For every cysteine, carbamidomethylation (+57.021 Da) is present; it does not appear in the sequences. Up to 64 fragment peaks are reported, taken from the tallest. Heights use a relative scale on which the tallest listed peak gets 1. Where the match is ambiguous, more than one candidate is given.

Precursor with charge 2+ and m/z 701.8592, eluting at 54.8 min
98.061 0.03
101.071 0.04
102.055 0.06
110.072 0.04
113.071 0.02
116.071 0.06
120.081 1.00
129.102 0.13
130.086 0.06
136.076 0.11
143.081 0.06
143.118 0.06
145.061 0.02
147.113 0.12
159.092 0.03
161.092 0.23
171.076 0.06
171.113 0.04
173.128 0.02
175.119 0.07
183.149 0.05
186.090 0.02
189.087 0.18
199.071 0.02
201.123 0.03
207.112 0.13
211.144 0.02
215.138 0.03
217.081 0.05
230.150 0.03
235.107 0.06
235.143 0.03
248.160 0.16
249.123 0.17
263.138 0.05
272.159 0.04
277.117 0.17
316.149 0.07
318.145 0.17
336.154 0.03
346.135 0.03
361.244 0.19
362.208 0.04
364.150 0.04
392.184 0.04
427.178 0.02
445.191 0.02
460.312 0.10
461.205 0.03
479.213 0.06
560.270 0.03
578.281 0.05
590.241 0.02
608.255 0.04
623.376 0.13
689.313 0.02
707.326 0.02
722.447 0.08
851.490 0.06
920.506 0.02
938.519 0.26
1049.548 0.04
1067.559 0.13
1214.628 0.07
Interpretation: TSFESEVYVLTK
Estimated confidence: 99%
Also possible: none found
Elemental formula: C64H99N13O22 | Precursor error: +0.8 ppm | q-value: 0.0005 | Protein: Elongation factor Tu, chloroplastic (tufA, A0T0K6) | Peptide ends: one end was not made by the enzyme | Order not fixed by the main ion series: T1-S2
What each peak is: 102.055 [E immonium]; 120.081 [F immonium]; 129.102 [y1-H2O]; 130.086 [y1-NH3]; 136.076 [Y immonium]; 147.113 [y1]; 161.092 [a2]; 171.076 [b2-H2O]; 189.087 [b2]; 199.071 [internal ES-H2O]; 207.112 [internal SF-CO]; 215.138 [internal LT]; 217.081 [internal ES]; 230.150 [y2-H2O]; 235.107 [internal SF]; 235.143 [internal VY-CO]; 248.160 [y2]; 249.123 [internal FE-CO]; 263.138 [internal VY]; 277.117 [internal FE]; 316.149 [internal SEV]; 318.145 [b3-H2O]; 336.154 [b3]; 361.244 [y3]; 362.208 [internal VYV]; 364.150 [internal SFE]; 392.184 [internal EVY]; 445.191 [internal ESEV]; 460.312 [y4]; 479.213 [internal SEVY]; 623.376 [y5]; 722.447 [y6]; 851.490 [y7]; 920.506 [y8-H2O]; 938.519 [y8]; 1049.548 [y9-H2O]; 1067.559 [y9]; 1214.628 [y10]

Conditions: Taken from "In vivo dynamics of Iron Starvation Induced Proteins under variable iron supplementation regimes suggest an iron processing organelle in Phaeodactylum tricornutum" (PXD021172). Organism of origin: Phaeodactylum tricornutum. Conditions of this sample: material: cells. The protease used was trypsin. Measurements were performed with Q Exactive Plus as the instrument.